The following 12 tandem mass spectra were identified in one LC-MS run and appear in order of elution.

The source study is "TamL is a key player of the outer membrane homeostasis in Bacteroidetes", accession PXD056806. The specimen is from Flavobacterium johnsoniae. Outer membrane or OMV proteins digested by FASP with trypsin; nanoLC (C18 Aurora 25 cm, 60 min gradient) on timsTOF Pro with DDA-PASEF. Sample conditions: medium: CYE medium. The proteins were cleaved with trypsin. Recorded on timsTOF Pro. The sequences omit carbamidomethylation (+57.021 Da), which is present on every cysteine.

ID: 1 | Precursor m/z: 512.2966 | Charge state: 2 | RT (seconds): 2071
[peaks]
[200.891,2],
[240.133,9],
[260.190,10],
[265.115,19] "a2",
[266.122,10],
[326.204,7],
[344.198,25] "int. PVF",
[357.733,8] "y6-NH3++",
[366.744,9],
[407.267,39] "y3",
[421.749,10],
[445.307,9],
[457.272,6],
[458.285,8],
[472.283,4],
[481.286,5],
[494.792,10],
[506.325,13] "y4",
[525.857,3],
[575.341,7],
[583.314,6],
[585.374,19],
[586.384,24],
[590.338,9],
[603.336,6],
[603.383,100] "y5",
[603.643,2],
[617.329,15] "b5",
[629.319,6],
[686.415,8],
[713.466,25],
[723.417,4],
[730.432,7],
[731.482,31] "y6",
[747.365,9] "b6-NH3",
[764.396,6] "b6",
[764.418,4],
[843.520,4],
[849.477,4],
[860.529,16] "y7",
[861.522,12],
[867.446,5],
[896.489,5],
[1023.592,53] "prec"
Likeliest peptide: YEKPVFLK (0.99)
Mass error: -1.4 ppm
Share of listed intensity explained: 56%
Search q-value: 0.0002
Protein: Outer membrane receptor proteins, mostly Fe transport (SAMN05444388_113112, A0A1M5UEQ7)
Position in protein: 73-80
Organism: Flavobacterium johnsoniae
Neutral mass: 1022.579 Da

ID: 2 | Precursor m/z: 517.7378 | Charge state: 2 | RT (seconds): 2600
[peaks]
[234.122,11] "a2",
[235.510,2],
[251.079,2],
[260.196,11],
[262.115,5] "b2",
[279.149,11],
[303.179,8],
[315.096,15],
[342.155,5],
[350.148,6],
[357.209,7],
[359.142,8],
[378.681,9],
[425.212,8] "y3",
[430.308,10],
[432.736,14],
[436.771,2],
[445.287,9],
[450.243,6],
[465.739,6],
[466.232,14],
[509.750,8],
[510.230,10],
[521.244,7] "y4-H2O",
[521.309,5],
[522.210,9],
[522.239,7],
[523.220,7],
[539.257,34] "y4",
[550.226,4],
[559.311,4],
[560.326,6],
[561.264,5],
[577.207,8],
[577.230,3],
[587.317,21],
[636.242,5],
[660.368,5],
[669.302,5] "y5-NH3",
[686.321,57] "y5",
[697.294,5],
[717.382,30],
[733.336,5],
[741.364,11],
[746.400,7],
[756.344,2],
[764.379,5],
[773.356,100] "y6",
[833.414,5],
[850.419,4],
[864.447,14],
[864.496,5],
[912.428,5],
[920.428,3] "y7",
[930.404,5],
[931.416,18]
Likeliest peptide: NFSFNYSR (0.99)
Mass error: -0.7 ppm
Share of listed intensity explained: 38%
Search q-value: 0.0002
Protein: Carbamoyl phosphate synthase small chain (carA, A0A1M5L6Y3)
Position in protein: 88-95
Organism: Flavobacterium johnsoniae
Neutral mass: 1033.461 Da

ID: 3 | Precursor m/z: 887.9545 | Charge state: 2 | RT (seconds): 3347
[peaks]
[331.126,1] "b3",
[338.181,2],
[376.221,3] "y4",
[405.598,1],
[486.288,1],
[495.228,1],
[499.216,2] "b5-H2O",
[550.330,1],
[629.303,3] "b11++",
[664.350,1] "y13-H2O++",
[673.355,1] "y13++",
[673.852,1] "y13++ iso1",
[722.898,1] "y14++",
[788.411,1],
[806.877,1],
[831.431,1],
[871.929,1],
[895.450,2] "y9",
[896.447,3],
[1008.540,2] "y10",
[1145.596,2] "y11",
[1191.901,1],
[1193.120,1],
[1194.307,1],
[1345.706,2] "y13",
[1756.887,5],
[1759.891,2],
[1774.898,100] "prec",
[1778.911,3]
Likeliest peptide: NSEVSLHIYDVAAGTAK (0.90)
Mass error: +2.7 ppm
Share of listed intensity explained: 82%
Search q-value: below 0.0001
Protein: Dipeptidyl-peptidase-4 (SAMN05444388_101522, A0A1M5GQZ5)
Position in protein: 247-263
Organism: Flavobacterium johnsoniae
Neutral mass: 1773.894 Da

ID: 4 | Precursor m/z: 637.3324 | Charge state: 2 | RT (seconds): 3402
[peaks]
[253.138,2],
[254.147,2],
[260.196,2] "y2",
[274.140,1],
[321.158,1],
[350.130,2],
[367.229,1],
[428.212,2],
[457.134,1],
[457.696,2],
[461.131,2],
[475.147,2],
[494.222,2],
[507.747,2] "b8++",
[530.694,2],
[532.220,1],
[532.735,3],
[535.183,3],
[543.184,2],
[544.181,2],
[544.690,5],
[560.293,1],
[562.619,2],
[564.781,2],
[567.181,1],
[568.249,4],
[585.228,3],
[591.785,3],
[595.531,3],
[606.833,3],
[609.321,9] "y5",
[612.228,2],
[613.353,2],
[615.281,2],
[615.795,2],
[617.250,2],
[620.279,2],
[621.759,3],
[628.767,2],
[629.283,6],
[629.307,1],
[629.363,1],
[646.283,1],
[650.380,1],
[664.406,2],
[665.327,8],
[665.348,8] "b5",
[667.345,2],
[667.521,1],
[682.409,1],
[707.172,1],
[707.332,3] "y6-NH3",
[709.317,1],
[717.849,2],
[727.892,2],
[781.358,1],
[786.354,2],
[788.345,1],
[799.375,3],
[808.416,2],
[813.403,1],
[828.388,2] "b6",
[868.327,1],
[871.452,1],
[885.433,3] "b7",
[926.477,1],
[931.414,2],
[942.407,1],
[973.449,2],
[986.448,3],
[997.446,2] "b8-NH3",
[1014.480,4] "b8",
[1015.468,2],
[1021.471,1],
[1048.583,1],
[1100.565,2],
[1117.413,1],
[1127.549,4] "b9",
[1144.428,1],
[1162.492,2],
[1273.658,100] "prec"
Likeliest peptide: RVFFDYGELK (0.90)
Mass error: -0.0 ppm
Share of listed intensity explained: 49%
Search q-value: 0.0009
Protein: Ribosomal RNA small subunit methyltransferase H (rsmH, A5FIX6)
Position in protein: 148-157
Organism: Flavobacterium johnsoniae
Neutral mass: 1272.650 Da

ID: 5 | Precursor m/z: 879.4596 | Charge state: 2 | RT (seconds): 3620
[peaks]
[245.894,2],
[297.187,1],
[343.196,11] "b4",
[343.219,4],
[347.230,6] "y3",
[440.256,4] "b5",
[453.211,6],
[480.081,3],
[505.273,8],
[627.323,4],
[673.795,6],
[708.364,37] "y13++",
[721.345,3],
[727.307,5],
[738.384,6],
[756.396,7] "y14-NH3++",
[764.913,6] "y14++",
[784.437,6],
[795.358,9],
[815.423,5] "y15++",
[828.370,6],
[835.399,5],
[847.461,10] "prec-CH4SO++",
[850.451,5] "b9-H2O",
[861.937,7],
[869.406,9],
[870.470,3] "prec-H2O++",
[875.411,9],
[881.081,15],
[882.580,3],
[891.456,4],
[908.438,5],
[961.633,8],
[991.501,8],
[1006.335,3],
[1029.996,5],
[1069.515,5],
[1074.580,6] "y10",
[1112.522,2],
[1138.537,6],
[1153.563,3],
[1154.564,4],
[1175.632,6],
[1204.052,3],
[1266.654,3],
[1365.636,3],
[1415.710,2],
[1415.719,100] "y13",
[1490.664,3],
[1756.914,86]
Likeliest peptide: AGTLPM[Oxidation]PAININDSVTK (0.90)
Mass error: +1.0 ppm
Share of listed intensity explained: 42%
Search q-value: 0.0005
Protein: Adenosylhomocysteinase (ahcY, A5FJK3)
Position in protein: 176-192
Organism: Flavobacterium johnsoniae
Neutral mass: 1756.905 Da

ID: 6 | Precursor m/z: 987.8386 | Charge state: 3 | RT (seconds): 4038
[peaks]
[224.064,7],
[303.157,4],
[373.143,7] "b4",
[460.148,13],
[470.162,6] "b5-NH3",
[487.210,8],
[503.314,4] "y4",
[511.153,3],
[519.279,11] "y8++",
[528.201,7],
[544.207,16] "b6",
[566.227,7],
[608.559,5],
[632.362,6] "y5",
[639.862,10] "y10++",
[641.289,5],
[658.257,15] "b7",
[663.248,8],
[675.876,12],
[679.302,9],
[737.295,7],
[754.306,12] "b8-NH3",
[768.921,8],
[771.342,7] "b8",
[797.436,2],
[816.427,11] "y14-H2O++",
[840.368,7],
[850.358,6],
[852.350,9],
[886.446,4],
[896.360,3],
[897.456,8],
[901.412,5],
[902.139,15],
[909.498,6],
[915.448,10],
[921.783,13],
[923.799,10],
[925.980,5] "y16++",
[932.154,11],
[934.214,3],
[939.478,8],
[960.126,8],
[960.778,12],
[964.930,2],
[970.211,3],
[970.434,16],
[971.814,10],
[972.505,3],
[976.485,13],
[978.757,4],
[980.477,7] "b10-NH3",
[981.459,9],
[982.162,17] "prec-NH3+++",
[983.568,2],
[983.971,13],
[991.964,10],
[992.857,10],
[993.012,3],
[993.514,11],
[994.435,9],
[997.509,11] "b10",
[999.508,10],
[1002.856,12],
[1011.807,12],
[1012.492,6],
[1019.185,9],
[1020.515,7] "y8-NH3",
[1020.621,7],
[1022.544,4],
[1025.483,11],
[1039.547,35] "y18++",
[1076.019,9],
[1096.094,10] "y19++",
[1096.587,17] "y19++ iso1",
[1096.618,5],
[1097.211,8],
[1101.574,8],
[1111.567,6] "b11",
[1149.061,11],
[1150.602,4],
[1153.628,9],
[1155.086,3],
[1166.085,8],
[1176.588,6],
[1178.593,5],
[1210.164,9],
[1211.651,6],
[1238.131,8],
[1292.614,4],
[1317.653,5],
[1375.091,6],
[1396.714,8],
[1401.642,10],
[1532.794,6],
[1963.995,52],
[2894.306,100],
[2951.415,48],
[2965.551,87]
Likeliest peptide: GNSNNGNILINSNNGEALKELYEDKIK (0.90)
Mass error: +3.4 ppm
Share of listed intensity explained: 20%
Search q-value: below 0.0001
Protein: Transcriptional regulator, XRE family (Fjoh_4208, A5FC55)
Position in protein: 80-106
Organism: Flavobacterium johnsoniae
Neutral mass: 2960.494 Da

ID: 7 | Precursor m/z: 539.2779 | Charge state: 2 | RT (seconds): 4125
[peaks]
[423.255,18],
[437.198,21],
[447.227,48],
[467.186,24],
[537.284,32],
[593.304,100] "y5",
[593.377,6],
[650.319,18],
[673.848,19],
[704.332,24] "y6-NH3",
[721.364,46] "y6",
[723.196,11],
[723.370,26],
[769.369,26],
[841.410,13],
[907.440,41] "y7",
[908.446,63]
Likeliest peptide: GIWQDFGVR (0.90)
Mass error: +0.9 ppm
Share of listed intensity explained: 39%
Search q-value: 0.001
Neutral mass: 1076.541 Da

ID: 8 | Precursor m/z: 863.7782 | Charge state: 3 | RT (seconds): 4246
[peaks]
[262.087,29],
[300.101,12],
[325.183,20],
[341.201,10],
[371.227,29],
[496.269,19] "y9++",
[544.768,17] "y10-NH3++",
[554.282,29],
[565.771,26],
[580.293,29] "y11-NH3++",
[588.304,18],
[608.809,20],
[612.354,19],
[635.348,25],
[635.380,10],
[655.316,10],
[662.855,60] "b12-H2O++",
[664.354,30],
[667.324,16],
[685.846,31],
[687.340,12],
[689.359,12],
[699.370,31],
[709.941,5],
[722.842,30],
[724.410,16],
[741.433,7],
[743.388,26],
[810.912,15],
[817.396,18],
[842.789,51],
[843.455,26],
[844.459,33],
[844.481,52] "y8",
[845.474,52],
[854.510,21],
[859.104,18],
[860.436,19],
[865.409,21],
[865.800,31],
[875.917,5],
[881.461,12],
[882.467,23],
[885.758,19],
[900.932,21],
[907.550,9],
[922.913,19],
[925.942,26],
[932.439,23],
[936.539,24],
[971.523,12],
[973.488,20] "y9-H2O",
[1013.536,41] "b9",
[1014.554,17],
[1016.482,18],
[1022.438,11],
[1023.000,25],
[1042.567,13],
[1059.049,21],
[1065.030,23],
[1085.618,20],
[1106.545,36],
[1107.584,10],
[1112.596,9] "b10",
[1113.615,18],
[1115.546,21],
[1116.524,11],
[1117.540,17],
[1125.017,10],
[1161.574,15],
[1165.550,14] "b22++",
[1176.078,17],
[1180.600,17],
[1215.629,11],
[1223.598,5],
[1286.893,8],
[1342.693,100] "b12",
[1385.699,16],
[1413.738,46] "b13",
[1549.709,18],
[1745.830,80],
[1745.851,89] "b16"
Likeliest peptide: KLIDNGVLCVTEAANM[Oxidation]PSTLDAIK (0.90)
Mass error: -2.4 ppm
Share of listed intensity explained: 26%
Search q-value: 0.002
Neutral mass: 2588.313 Da

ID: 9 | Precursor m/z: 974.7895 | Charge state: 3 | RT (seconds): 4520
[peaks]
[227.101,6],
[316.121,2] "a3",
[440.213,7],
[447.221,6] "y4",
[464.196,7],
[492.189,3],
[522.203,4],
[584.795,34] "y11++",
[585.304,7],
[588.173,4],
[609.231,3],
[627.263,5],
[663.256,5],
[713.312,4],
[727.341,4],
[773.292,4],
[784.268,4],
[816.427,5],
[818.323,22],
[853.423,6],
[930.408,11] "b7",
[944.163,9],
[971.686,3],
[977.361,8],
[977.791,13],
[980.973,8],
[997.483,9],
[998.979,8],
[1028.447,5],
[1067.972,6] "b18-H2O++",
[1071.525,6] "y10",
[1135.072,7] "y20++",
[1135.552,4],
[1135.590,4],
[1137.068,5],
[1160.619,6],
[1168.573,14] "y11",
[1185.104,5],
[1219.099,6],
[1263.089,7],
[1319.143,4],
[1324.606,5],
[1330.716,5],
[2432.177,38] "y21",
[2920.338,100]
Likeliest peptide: DNNFYYIPNSHFEIPEGDIPLNGEK (0.90)
Mass error: -1.4 ppm
Share of listed intensity explained: 29%
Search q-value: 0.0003
Protein: Glycosidase (SAMN05444388_105341, A0A1M5PF01)
Position in protein: 200-224
Organism: Flavobacterium johnsoniae
Neutral mass: 2921.347 Da

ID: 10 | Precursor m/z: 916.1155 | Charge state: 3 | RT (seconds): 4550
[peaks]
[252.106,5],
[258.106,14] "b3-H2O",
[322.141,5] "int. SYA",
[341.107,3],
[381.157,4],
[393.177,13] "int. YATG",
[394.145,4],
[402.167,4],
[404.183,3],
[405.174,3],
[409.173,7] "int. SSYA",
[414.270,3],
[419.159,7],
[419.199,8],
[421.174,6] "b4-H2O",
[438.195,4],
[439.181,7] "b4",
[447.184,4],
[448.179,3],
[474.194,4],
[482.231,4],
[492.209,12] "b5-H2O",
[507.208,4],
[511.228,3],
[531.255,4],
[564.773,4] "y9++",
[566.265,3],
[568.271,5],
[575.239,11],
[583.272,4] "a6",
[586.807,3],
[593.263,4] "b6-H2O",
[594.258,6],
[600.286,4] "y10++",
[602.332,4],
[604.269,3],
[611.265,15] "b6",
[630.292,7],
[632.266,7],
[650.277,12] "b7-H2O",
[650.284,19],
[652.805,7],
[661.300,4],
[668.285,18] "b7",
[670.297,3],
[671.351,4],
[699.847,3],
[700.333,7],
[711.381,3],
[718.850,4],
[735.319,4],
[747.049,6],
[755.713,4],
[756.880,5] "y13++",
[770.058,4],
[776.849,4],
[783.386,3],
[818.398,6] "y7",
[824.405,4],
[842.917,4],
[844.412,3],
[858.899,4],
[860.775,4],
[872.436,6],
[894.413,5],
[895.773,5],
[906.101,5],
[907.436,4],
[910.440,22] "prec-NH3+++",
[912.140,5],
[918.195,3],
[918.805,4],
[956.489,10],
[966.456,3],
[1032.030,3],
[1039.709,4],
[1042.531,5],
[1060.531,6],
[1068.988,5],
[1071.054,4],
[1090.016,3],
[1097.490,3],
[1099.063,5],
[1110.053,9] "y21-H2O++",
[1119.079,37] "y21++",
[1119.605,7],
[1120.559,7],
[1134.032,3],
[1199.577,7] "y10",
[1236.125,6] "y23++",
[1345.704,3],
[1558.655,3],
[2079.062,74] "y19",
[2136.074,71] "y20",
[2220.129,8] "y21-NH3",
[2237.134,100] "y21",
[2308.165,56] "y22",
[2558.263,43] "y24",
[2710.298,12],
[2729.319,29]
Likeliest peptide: TSSYATGPANLGNSLIAYFNENDAKK (0.90)
Mass error: +0.0 ppm
Share of listed intensity explained: 60%
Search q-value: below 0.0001
Protein: Dipeptidyl-peptidase (Fjoh_0416, A5FMW8)
Position in protein: 397-422
Organism: Flavobacterium johnsoniae
Neutral mass: 2745.325 Da

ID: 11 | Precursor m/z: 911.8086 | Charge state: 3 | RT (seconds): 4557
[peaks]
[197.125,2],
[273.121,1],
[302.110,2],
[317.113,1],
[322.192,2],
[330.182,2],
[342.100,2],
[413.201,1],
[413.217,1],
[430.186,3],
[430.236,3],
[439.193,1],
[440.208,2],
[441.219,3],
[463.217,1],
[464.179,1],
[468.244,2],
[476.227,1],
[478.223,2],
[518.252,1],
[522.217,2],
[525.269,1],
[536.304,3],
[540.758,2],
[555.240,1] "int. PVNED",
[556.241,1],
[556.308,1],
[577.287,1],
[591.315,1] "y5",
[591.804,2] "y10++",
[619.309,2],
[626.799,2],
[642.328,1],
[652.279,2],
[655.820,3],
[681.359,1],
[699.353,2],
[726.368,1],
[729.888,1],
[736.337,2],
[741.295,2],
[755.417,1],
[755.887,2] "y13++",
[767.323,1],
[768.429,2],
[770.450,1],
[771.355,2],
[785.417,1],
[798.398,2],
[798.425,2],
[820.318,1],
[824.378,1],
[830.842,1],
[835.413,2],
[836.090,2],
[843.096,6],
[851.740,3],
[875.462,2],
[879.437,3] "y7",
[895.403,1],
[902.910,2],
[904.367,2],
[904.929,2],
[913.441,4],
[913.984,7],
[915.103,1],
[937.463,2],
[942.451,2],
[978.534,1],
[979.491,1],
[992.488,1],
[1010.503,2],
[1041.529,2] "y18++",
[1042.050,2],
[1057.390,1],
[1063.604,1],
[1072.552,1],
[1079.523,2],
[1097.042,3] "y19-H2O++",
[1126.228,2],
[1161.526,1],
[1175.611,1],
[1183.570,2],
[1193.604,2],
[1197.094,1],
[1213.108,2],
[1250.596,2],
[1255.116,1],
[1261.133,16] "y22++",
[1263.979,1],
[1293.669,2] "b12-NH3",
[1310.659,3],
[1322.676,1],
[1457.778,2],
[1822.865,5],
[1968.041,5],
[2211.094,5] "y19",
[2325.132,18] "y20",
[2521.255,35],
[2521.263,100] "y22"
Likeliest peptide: LVPVNEDTEIISIQGFVCKPEFAK (0.90)
Mass error: -2.0 ppm
Share of listed intensity explained: 43%
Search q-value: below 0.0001
Protein: DNA mismatch repair protein MutL (mutL, A5FNH2)
Position in protein: 221-244
Organism: Flavobacterium johnsoniae
Neutral mass: 2732.404 Da

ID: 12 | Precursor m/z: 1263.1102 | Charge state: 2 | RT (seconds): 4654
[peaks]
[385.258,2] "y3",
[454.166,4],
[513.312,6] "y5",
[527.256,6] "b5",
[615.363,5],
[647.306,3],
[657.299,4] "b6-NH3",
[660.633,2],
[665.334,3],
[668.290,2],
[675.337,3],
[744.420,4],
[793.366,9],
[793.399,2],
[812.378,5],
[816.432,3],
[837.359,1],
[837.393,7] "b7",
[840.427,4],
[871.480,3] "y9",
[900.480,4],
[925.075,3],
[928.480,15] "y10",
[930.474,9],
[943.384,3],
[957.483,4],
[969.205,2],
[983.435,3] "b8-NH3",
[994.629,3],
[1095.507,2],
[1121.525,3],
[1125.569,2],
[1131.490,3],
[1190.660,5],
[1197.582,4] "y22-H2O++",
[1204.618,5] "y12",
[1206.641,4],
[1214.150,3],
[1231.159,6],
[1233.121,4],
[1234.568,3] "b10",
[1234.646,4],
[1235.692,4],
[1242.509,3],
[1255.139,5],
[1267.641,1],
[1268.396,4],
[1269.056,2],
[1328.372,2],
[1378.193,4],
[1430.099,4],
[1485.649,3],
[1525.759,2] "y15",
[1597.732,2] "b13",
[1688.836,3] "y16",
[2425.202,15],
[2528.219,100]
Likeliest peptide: LGNNQFYYFSSYLGGAETGAPLR (0.90)
Mass error: +1.4 ppm
Share of listed intensity explained: 20%
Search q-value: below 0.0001
Neutral mass: 2524.206 Da